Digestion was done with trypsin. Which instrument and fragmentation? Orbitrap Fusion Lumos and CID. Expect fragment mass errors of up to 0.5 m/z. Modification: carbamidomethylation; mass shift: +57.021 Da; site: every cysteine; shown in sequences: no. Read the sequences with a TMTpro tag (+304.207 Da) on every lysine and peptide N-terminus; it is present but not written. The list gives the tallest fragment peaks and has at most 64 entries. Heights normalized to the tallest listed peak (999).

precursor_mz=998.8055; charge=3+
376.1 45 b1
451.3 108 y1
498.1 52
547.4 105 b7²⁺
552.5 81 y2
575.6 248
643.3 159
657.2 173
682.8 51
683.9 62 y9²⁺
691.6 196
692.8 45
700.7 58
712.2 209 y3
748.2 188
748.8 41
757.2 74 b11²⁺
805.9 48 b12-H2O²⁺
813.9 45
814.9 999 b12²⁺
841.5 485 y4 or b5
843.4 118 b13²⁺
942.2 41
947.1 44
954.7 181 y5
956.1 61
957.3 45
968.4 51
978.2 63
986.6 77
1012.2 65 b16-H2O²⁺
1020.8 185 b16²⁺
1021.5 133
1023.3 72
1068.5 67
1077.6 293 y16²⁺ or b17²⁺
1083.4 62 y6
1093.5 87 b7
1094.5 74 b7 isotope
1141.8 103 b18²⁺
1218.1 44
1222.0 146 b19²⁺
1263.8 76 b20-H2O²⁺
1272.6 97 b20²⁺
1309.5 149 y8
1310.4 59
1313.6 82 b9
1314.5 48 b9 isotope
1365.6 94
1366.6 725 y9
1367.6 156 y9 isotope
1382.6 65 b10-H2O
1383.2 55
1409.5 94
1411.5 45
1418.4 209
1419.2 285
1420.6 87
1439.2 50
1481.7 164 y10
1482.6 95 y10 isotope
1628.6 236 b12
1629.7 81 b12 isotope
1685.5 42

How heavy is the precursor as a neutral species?
Neutral mass: 2993.395 Da; formula: (m/z − 1.00728) × 3.

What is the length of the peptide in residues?
Peptide length = 21 residues.

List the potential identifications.
ATFGCHDGYSLDGPEEIECTK
How sure: high, 99%

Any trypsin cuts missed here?
None present.

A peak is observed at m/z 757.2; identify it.
You are looking at b11²⁺ at m/z 757.2, which corresponds to the first 11 residues (ATFGCHDGYSL), charge 2+.

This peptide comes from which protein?
Beta-2-glycoprotein 1 (APOH, P02749), residues 230 to 250.